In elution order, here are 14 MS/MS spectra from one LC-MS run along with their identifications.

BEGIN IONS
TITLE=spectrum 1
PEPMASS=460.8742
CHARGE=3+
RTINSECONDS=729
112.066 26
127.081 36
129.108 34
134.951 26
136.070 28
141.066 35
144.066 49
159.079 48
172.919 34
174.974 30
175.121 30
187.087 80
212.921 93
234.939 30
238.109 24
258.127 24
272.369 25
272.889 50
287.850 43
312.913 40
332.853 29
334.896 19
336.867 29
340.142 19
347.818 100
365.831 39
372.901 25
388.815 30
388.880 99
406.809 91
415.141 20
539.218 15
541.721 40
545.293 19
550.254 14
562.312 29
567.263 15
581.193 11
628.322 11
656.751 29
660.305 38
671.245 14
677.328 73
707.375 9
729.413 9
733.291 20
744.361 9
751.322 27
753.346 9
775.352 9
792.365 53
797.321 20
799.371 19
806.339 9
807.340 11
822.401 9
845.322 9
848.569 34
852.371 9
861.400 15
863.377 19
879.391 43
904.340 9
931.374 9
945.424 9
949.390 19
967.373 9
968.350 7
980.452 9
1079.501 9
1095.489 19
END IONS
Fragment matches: a(2) = 159.079, y(9)^3 = 365.831, y(4)-NH3 = 545.293, y(4) = 562.312, y(5)-NH3 = 660.305, y(5) = 677.328, y(6)-NH3 = 775.352, y(6) = 792.365, y(7)-H2O = 861.400, y(7) = 879.391, y(8) = 980.452, y(9) = 1095.489
Sequence: ADVDTSDDRMQK (firm)
Precursor mass error: +1.5 ppm | Bond coverage: 6 of 11 | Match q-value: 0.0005 | Precursor neutral mass: 1379.601 Da

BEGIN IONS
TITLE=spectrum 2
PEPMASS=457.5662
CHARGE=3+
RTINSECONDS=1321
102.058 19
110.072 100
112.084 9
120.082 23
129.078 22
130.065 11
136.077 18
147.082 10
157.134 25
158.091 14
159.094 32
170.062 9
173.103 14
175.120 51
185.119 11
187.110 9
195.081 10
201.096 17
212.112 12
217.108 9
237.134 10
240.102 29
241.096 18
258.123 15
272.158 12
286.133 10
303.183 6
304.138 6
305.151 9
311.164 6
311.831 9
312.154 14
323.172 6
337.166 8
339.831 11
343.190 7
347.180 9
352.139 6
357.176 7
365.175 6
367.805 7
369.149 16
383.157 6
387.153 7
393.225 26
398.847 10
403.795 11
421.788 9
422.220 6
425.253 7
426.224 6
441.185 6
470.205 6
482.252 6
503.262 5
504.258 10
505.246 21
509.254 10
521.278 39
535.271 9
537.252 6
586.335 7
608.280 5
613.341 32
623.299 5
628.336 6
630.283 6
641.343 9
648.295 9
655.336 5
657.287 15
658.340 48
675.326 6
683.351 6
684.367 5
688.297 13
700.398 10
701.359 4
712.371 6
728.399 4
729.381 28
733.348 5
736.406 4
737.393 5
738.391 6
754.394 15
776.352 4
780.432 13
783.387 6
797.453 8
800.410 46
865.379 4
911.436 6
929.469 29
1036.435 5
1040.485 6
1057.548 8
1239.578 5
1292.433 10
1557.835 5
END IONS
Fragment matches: immonium H = 110.072, immonium F = 120.082, a(2) = 157.134, y(1)-NH3 = 158.091, y(1) = 175.120, EQE internal = 387.153, y(3) = 393.225, y(4)-NH3 = 504.258, y(4) = 521.278, y(5) = 658.340, y(6) = 729.381, y(7)-NH3 = 783.387, y(7) = 800.410, y(8)-H2O = 911.436, y(8) = 929.469, y(9)-NH3 = 1040.485, y(11)-H2O = 1239.578
Sequence: LAEQEAAHQAFR (firm)
Precursor mass error: +2.1 ppm | Bond coverage: 7 of 11 | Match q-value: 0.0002 | Precursor neutral mass: 1369.677 Da

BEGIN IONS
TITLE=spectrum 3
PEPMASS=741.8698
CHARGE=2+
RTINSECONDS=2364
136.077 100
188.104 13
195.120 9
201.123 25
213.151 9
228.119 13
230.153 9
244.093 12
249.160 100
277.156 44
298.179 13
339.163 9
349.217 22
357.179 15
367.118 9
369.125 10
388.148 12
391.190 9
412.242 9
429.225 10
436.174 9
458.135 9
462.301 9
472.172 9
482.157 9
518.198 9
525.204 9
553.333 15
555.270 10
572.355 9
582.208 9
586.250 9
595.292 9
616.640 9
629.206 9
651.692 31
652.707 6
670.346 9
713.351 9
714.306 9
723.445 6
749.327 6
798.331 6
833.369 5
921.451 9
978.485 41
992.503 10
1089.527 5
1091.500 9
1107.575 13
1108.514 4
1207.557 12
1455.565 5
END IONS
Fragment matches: immonium Y = 136.077, y(2)-H2O = 230.153, EN internal = 244.093, a(2) = 249.160, b(2) = 277.156, NEL internal = 357.179, GSEN internal = 388.148, y(4) = 462.301, y(11)-NH3^2 = 595.292, y(8) = 921.451, y(9) = 978.485, y(10)-H2O = 1089.527
Sequence: YLVEGSENELTTK (good)
Precursor mass error: +0.1 ppm | Bond coverage: 4 of 12 | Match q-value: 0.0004 | Precursor neutral mass: 1481.725 Da

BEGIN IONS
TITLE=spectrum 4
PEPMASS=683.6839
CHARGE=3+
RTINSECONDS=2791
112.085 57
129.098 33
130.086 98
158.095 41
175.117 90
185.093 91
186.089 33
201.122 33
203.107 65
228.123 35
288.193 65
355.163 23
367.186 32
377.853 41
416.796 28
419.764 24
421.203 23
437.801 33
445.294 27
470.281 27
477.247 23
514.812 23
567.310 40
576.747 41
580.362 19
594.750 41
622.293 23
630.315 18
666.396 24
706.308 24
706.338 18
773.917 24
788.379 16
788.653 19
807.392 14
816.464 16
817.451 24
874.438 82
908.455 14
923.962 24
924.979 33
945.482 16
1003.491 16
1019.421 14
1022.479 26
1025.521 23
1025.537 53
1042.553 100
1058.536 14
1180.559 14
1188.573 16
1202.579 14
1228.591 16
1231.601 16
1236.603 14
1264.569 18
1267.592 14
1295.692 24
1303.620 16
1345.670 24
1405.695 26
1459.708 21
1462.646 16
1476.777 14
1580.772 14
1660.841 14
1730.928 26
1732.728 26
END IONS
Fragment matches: y(1)-NH3 = 158.095, y(1) = 175.117, b(2)-H2O = 185.093, PEQ internal = 355.163, y(4)-H2O = 470.281, y(13)^2 = 773.917, y(7) = 816.464, y(15)^2 = 874.438, y(16)^2 = 923.962, y(8) = 945.482, y(9)-NH3 = 1025.521, y(9) = 1042.553, y(11)-NH3 = 1295.692, y(14) = 1660.841
Sequence: TTVSNAYNRPEQLSAELR (good)
Precursor mass error: +0.6 ppm | Bond coverage: 8 of 17 | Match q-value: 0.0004 | Precursor neutral mass: 2048.030 Da

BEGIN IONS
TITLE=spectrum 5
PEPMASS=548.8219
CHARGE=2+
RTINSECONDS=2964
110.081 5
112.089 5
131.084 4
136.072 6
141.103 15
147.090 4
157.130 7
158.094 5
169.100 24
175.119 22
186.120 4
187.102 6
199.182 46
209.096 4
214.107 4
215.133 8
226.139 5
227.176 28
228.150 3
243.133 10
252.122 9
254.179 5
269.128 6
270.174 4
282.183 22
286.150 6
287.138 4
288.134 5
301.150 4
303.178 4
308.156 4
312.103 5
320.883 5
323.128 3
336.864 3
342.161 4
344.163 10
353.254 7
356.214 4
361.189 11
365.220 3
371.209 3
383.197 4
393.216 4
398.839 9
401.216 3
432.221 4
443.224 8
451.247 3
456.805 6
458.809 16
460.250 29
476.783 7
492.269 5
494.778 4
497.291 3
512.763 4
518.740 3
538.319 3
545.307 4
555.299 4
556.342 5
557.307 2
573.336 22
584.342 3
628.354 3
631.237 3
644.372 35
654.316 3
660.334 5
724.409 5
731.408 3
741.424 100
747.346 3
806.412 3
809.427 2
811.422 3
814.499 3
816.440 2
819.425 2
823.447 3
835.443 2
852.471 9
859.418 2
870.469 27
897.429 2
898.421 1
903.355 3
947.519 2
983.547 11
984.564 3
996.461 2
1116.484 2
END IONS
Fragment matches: y(1)-NH3 = 158.094, y(1) = 175.119, a(2) = 199.182, b(2) = 227.176, LE internal = 243.133, PAI internal = 282.183, y(2)-H2O = 286.150, y(2)-NH3 = 287.138, y(3)-NH3 = 344.163, b(3) = 356.214, y(3) = 361.189, y(7)^2 = 371.209, y(4)-NH3 = 443.224, y(4) = 460.250, y(5) = 573.336, y(6) = 644.372, y(7)-NH3 = 724.409, y(7) = 741.424, y(8)-H2O = 852.471, y(8) = 870.469, y(9) = 983.547
Sequence: ILEPAIVGER (firm)
Precursor mass error: +0.4 ppm | Bond coverage: 8 of 9 | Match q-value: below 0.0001 | Precursor neutral mass: 1095.629 Da

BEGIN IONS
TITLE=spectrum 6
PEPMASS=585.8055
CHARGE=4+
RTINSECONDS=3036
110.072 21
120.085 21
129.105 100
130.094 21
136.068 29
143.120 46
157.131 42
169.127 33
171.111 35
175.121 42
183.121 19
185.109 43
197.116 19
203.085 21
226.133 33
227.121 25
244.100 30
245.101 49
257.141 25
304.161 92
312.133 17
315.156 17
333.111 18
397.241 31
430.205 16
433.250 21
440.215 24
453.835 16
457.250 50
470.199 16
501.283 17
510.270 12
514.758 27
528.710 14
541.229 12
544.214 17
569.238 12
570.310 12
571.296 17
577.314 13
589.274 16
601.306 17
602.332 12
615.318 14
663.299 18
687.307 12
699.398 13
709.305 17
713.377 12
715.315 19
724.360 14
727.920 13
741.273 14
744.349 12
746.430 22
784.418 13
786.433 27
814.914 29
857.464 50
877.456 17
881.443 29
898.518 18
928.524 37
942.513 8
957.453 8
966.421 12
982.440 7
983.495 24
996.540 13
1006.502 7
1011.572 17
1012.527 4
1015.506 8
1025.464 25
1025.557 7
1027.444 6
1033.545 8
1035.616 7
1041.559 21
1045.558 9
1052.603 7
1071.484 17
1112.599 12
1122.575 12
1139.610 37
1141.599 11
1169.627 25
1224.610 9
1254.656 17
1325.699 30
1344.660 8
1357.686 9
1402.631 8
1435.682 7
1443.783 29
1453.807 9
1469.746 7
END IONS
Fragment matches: a(2) = 157.131, y(1) = 175.121, y(4) = 457.250, y(5) = 571.296, y(6) = 699.398, y(7) = 786.433, y(8) = 857.464, y(19)-H2O^2 = 1012.527, y(11) = 1112.599, y(12)-NH3 = 1224.610, y(14) = 1469.746
Sequence: AINEPAKM(ox)IDEAIAASKNPNAR (good)
Precursor mass error: +1.1 ppm | Bond coverage: 8 of 21 | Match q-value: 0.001 | Precursor neutral mass: 2339.193 Da

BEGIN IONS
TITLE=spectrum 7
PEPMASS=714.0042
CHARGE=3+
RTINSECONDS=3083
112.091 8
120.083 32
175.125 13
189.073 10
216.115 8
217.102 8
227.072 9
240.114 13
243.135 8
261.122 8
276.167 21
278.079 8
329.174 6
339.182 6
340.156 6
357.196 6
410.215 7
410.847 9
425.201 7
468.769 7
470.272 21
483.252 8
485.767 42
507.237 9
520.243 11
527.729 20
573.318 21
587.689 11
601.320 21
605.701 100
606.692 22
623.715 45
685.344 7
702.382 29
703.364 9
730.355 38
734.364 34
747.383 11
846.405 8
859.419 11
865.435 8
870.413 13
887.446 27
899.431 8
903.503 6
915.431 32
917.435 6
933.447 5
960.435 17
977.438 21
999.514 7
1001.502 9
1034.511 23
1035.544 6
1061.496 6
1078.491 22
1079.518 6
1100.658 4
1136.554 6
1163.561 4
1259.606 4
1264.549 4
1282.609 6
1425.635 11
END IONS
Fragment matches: immonium F = 120.083, y(2) = 276.167, b(3)-H2O = 339.182, b(3)-NH3 = 340.156, b(4) = 470.272, a(5) = 573.318, b(5) = 601.320, b(6) = 730.355, y(6) = 734.364, a(8) = 887.446, b(8) = 915.431, y(8)-NH3 = 960.435, y(8) = 977.438, y(9) = 1078.491, b(10) = 1163.561, b(11)-H2O = 1259.606, y(11) = 1282.609
Sequence: RAELMEQGFTNESELETR (firm)
Precursor mass error: +0.2 ppm | Bond coverage: 9 of 17 | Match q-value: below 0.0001 | Precursor neutral mass: 2138.991 Da

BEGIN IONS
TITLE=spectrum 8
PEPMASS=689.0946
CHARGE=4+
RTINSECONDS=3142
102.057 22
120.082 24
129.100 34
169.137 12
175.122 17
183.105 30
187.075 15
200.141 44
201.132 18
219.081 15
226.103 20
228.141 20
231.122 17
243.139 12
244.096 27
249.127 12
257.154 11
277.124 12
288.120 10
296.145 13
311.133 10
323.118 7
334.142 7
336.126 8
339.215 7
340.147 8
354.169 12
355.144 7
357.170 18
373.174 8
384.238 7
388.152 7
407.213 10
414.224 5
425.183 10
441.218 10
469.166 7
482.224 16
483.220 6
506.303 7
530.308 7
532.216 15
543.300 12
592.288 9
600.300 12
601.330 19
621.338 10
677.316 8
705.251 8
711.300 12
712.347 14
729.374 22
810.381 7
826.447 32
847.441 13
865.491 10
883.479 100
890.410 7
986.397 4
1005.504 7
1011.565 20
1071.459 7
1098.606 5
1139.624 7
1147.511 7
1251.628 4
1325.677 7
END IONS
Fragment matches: immonium F = 120.082, y(1) = 175.122, a(2) = 200.141, b(3)-NH3 = 340.147, b(3) = 357.170, y(4) = 530.308, y(5) = 601.330, b(6)-NH3 = 711.300, y(7) = 826.447, y(8) = 883.479, y(9) = 1011.565, y(11) = 1139.624, y(12)-NH3 = 1251.628, y(13) = 1325.677
Sequence: NLEENQPVEFEVGEGAKGPQAQQVR (good)
Precursor mass error: +2.8 ppm | Bond coverage: 9 of 24 | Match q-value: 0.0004 | Precursor neutral mass: 2752.349 Da

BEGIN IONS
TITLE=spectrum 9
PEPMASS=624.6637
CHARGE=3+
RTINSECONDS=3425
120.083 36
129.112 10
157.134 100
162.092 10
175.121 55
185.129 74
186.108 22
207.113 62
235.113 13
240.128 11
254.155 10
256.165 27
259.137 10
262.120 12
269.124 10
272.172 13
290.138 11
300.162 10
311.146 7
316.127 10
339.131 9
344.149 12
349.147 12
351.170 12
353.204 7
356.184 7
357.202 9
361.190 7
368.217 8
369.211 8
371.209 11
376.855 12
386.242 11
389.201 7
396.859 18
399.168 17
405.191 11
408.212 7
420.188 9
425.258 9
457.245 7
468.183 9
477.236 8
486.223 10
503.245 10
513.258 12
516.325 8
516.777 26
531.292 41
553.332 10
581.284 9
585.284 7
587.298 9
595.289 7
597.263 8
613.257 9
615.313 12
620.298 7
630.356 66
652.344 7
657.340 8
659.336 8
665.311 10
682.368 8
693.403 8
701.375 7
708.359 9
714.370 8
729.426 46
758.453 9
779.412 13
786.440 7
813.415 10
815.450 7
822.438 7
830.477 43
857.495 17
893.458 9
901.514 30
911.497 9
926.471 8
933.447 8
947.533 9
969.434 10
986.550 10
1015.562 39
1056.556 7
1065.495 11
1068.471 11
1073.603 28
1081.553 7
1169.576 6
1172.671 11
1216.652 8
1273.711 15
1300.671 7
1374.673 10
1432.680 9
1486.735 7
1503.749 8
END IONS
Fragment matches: immonium F = 120.083, a(2) = 157.134, y(1) = 175.121, b(2) = 185.129, b(3) = 256.165, y(2) = 272.172, y(10)-NH3^2 = 615.313, y(11)^2 = 659.336, y(9)-H2O = 1081.553, y(12) = 1432.680, y(13) = 1503.749
Sequence: AIALADAFEAEEGRRPR (good)
Precursor mass error: +2.3 ppm | Bond coverage: 7 of 16 | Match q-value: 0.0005 | Precursor neutral mass: 1870.969 Da
Further peaks fit a co-eluting peptide: SFNATVVGLADR (2+, m/z 625.33): b(4) = 420.188, y(5) = 531.292, y(6) = 630.356, y(7) = 729.426, y(8) = 830.477, y(9) = 901.514, y(10) = 1015.562

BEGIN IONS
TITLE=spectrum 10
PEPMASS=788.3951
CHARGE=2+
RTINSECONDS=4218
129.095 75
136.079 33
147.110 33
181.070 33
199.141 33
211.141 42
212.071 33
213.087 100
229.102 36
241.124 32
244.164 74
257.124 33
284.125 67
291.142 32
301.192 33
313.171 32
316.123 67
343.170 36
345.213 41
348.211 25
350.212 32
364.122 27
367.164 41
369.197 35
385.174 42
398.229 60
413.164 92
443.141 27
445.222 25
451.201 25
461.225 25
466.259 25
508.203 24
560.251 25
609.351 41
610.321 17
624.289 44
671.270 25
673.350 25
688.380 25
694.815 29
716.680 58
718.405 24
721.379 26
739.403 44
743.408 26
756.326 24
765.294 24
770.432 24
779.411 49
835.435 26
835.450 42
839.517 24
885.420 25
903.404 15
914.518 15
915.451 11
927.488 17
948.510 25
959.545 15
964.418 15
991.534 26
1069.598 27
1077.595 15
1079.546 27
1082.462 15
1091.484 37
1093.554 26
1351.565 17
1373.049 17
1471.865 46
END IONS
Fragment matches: y(1) = 147.110, y(2) = 244.164, y(3) = 345.213, y(8)-NH3^2 = 466.259, y(6) = 688.380, y(7) = 835.450, y(9) = 1077.595
Sequence: TNPDAELFTEITPK (good)
Precursor mass error: -4.5 ppm | Bond coverage: 6 of 13 | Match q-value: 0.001 | Precursor neutral mass: 1574.776 Da

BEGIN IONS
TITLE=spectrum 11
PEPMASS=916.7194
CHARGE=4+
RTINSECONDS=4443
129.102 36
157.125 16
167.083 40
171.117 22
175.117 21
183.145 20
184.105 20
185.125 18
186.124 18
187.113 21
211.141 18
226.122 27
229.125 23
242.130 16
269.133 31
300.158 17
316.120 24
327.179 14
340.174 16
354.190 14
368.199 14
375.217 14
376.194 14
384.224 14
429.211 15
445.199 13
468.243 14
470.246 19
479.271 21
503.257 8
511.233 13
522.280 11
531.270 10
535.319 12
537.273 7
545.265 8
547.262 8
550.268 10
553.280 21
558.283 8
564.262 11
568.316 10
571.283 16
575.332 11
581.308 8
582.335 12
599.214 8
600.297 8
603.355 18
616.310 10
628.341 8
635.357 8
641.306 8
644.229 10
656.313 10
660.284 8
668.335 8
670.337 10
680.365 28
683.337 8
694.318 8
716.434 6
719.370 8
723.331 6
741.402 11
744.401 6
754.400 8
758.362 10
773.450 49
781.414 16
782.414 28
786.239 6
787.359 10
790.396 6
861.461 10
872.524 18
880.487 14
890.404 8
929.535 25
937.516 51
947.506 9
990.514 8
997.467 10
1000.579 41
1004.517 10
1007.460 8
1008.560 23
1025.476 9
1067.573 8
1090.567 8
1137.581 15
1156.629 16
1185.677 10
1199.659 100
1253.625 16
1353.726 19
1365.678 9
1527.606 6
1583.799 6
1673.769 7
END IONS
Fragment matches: y(1) = 175.117, b(2) = 186.124, b(7)^2 = 375.217, y(5) = 603.355, y(6) = 716.434, y(7) = 773.450, y(8) = 872.524, y(9) = 929.535, y(10) = 1000.579, y(23)-H2O^2 = 1067.573, y(12) = 1185.677, y(14) = 1353.726
Sequence: GKTIYVSSGNGADDFGKEGSVAIGPANAAGVGLEVISR (good)
Precursor mass error: -1.5 ppm | Bond coverage: 11 of 37 | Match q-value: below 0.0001 | Precursor neutral mass: 3662.848 Da

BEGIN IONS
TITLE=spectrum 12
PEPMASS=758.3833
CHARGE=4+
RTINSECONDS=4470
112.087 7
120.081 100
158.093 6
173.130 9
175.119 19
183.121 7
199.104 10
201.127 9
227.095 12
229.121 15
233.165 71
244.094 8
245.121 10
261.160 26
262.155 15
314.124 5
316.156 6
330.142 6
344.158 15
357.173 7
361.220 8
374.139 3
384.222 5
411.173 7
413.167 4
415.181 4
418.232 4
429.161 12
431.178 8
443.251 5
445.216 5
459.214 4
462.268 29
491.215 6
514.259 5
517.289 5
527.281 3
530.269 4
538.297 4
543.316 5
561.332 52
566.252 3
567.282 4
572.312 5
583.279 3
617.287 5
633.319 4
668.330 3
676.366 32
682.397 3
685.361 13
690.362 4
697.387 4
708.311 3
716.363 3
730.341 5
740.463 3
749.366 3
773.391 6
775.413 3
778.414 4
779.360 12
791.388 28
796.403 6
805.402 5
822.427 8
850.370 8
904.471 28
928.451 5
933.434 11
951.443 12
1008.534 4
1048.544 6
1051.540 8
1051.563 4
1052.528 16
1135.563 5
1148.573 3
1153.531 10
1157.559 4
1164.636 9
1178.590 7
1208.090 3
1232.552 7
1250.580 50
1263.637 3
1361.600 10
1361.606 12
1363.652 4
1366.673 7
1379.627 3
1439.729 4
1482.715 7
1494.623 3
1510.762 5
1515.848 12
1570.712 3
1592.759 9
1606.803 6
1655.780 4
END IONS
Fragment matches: immonium R-NH3 = 112.087, immonium F = 120.081, y(1)-NH3 = 158.093, y(1) = 175.119, a(2) = 233.165, DQ internal = 244.094, y(2)-NH3 = 245.121, b(2) = 261.160, y(2) = 262.155, y(3) = 361.220, PESD internal = 429.161, DDVT internal = 431.178, y(4) = 462.268, FLDD internal = 491.215, y(5)-H2O = 543.316, y(5) = 561.332, y(6) = 676.366, y(7)-H2O = 773.391, y(7) = 791.388, y(22)^3 = 805.402, y(8) = 904.471, y(9) = 1051.540, y(10) = 1164.636, y(12) = 1366.673, y(14) = 1592.759
Sequence: FLLDQPTTTAGRHPESDIFLDDVTVSR (firm)
Precursor mass error: -1.8 ppm | Bond coverage: 14 of 26 | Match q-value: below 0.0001 | Precursor neutral mass: 3029.504 Da

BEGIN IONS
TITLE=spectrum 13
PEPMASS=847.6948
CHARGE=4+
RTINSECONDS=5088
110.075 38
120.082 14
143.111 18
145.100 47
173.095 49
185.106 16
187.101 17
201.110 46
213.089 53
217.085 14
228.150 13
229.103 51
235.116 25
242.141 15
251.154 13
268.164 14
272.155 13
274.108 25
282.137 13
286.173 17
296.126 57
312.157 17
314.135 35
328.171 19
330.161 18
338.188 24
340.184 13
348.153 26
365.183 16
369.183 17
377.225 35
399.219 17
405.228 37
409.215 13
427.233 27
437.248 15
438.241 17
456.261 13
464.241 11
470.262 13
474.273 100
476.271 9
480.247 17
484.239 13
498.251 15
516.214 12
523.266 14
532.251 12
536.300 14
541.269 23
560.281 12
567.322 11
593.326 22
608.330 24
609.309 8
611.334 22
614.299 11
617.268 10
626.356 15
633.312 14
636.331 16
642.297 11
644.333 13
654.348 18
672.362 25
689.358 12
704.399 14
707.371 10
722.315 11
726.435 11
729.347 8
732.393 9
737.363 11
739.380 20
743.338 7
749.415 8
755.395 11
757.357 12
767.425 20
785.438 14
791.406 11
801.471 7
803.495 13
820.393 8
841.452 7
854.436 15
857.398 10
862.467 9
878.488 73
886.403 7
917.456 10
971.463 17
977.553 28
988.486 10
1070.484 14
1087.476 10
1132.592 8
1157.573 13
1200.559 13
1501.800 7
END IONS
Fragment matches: immonium F = 120.082, a(2) = 145.100, b(2) = 173.095, y(6)^3 = 242.141, b(3)-H2O = 268.164, b(3) = 286.173, PDT-H2O internal = 296.126, PDT internal = 314.135, PMV internal = 328.171, y(3) = 377.225, VSHL internal = 437.248, y(4)-H2O = 456.261, y(4) = 474.273, b(5)-H2O = 484.239, PDTLA internal = 498.251, b(6)-H2O = 541.269, y(5) = 611.334, PGIHPM internal = 633.312, b(7)-H2O = 654.348, b(7) = 672.362, b(8)-H2O = 767.425, b(8) = 785.438, y(8) = 878.488, y(9) = 977.553
Sequence: TALSEGILPDTLAASTDFGNVSHLVPGIHPMVK (good)
Precursor mass error: -1.3 ppm | Bond coverage: 10 of 32 | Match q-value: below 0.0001 | Precursor neutral mass: 3386.750 Da

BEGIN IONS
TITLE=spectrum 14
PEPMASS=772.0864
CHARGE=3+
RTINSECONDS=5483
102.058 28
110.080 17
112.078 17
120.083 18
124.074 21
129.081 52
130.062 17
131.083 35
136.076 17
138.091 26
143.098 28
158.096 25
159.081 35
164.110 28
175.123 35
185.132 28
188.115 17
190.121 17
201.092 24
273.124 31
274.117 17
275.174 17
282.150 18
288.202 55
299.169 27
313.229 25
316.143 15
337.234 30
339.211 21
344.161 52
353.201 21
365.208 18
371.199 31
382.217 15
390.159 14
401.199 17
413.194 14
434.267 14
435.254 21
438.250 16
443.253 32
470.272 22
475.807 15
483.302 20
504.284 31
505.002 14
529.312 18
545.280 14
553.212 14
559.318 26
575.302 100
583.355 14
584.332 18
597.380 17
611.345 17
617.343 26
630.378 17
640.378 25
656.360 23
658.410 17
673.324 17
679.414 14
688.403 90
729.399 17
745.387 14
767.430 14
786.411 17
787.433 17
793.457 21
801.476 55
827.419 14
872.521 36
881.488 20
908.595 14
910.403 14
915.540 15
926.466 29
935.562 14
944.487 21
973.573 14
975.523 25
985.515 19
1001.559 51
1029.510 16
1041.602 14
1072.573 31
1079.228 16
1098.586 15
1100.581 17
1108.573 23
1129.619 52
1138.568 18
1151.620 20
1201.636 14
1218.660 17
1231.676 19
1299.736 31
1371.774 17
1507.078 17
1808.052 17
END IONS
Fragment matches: a(2) = 131.083, b(3) = 273.124, y(2) = 288.202, b(4) = 344.161, y(4) = 504.284, y(6) = 688.403, y(7) = 801.476, y(8) = 872.521, b(9)-H2O = 926.466, b(9) = 944.487, y(9) = 1001.559, y(11) = 1129.619, y(13) = 1299.736
Sequence: SANAIMDKLAGLGAEAILASEIR (firm)
Precursor mass error: +0.5 ppm | Bond coverage: 11 of 22 | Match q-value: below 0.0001 | Precursor neutral mass: 2313.237 Da

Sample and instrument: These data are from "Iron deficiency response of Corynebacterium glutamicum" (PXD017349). organism=Corynebacterium glutamicum ATCC 13032. Sample conditions: strain: ATCC 13032; genotype: wild type; material: cells; medium: glucose minimal medium; time: late exponential phase; treatment: regular iron; dose: 36 µM iron. Digested with trypsin. The measurements were made on TripleTOF 6600.